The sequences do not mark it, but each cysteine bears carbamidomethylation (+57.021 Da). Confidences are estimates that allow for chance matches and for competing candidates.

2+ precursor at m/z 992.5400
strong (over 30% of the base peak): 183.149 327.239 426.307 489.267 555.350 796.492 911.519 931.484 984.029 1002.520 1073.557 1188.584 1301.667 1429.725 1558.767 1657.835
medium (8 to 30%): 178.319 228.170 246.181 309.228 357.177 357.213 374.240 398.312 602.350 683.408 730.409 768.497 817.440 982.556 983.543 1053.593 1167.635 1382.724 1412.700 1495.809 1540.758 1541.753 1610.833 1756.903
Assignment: KVVVEQLDAANSQIDQVK (0.99)
Precursor error: +0.9 ppm; Cleavages seen: 15 of 17; Precursor neutral mass: 1983.065 Da; Order not fixed by the main ion series: K1-V2, V17-K18
Ions assigned: y2 at 246.181; y3 at 374.240; y4 at 489.267; y5 at 602.350; y6 at 730.409; y7 at 817.440; y8 at 931.484; y9 at 1002.520; y10 at 1073.557; y11 at 1188.584; y12 at 1301.667; y13 at 1429.725; y14 at 1558.767; y15 at 1657.835; y16 at 1756.903; b2 at 228.170; b3 at 327.239; b4 at 426.307; b5 at 555.350; b6 at 683.408; b7 at 796.492; b8 at 911.519; b9 at 982.556; b10 at 1053.593; b11 at 1167.635; b13 at 1382.724; b14 at 1495.809; b15 at 1610.833; y3-NH3 at 357.213; y13-NH3 at 1412.700; y14-H2O at 1540.758; y14-NH3 at 1541.753; b3-H2O at 309.228; a4 at 398.312; a7 at 768.497; precursor-NH3++ at 984.029; internal VEQ at 357.177

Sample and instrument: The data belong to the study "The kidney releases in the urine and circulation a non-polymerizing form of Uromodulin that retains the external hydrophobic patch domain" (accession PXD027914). Recorded for this sample: organism: Homo sapiens; method: Orbitrap Fusion Lumos, trypsin digest, EThcD. Protease for the digest: trypsin. Precursor fragmentation: HCD.